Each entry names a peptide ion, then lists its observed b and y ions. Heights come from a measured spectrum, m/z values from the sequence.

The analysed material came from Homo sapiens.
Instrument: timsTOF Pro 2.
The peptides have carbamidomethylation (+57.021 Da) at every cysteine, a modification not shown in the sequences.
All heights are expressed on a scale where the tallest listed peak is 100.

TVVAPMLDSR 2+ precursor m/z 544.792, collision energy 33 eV
262.151/21.6 [y(2)]
377.178/30.6 [y(3)]
490.262/35.6 [y(4)]
599.322/26.6 [b(6)]
621.302/26.6 [y(5)]
718.355/100.0 [y(6)]
789.392/30.9 [y(7)]
888.461/24.5 [y(8)]

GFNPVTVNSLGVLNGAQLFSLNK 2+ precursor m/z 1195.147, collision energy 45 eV
319.140/100.0 [b(3)]
461.272/61.8 [y(4)]
515.261/75.0 [b(5)]
608.340/75.0 [y(5)]
616.309/47.1 [b(6)]
715.377/98.5 [b(7)]
721.424/61.8 [y(6)]
829.420/67.6 [b(8)]
849.483/26.5 [y(7)]
916.452/51.5 [b(9)]
977.541/44.1 [y(9)]
1029.536/63.2 [b(10)]
1091.584/14.7 [y(10)]
1204.668/30.9 [y(11)]
1360.758/39.7 [y(13)]
1540.812/27.9 [b(16)]
1674.917/42.7 [y(16)]

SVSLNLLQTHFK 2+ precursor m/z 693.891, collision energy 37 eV
431.240/100.0 [y(3)]
532.288/25.6 [y(4)]
614.351/24.4 [b(6)]
660.346/37.8 [y(5)]
773.430/26.2 [y(6)]
886.515/26.7 [y(7)]
1000.557/36.6 [y(8)]
1113.641/34.3 [y(9)]
1200.674/26.2 [y(10)]

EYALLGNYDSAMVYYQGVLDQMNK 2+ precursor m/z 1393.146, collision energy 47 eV
392.196/73.6 [y(3)]
520.255/100.0 [y(4)]
590.318/70.8 [b(5)]
847.434/72.2 [y(7)]
904.456/75.0 [y(8)]
924.446/26.4 [b(8)]
1039.473/12.5 [b(9)]

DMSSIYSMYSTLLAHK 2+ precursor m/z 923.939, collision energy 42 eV
247.075/72.6 [b(2)]
284.172/67.7 [y(2)]
334.107/70.9 [b(3)]
421.139/45.2 [b(4)]
534.223/79.8 [b(5)]
581.377/100.0 [y(5)]
682.425/33.1 [y(6)]
697.286/30.6 [b(6)]
769.457/41.1 [y(7)]
784.318/63.7 [b(7)]
932.520/93.6 [y(8)]
1063.560/48.4 [y(9)]
1150.593/37.9 [y(10)]
1313.656/37.9 [y(11)]
1513.772/9.7 [y(13)]

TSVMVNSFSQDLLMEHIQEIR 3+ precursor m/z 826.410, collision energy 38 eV
288.155/30.6 [b(3)]
288.203/39.5 [y(2)]
419.196/36.3 [b(4)]
518.264/53.5 [b(5)]
528.269/24.8 [y(8)++]
545.304/30.6 [y(4)]
632.307/20.4 [b(6)]
641.353/5.7 [y(10)++]
658.388/14.6 [y(5)]
719.339/14.0 [b(7)]
762.896/39.5 [y(12)++]
795.447/7.0 [y(6)]
806.412/31.2 [y(13)++]
879.946/64.4 [y(14)++]
923.462/70.1 [y(15)++]
924.490/24.8 [y(7)]
980.483/38.8 [y(16)++]
1030.017/36.3 [y(17)++]
1030.993/48.4 [b(18)++]
1055.530/12.1 [y(8)]
1095.514/100.0 [b(19)++]
1095.538/36.9 [y(18)++]
1145.072/28.0 [y(19)++]
1168.614/33.8 [y(9)]
1196.525/40.1 [b(11)]
1281.698/6.4 [y(10)]
1396.725/35.7 [y(11)]

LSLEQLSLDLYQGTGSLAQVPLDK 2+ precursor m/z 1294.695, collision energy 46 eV
472.277/100.0 [y(4)]
571.309/75.0 [b(5)]
684.393/21.7 [b(6)]
770.441/72.5 [y(7)]
1128.626/50.0 [y(11)]
1275.683/33.3 [b(11)]
1313.706/23.3 [y(13)]

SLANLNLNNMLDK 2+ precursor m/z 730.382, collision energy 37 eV
201.123/58.5 [b(2)]
272.160/17.0 [b(3)]
375.224/74.2 [y(3)]
386.203/94.6 [b(4)]
499.287/100.0 [b(5)]
620.307/26.5 [y(5)]
726.414/55.1 [b(7)]
734.350/38.1 [y(6)]
847.434/52.4 [y(7)]
961.477/44.9 [y(8)]
1074.561/32.0 [y(9)]
1188.604/23.1 [y(10)]
1259.641/33.3 [y(11)]

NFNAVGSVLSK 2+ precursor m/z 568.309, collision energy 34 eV
234.145/9.1 [y(2)]
262.119/28.9 [b(2)]
347.229/23.7 [y(3)]
376.162/24.6 [b(3)]
446.297/31.9 [y(4)]
447.199/34.9 [b(4)]
546.267/25.4 [b(5)]
590.351/100.0 [y(6)]
689.419/41.8 [y(7)]
760.456/25.9 [y(8)]
874.499/39.6 [y(9)]
902.473/19.0 [b(9)]

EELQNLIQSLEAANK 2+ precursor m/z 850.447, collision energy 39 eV
403.230/100.0 [y(4)]
614.278/79.3 [b(5)]
645.357/87.9 [y(6)]
727.362/100.0 [b(6)]
732.389/82.8 [y(7)]
860.447/41.4 [y(8)]
1200.658/74.1 [y(11)]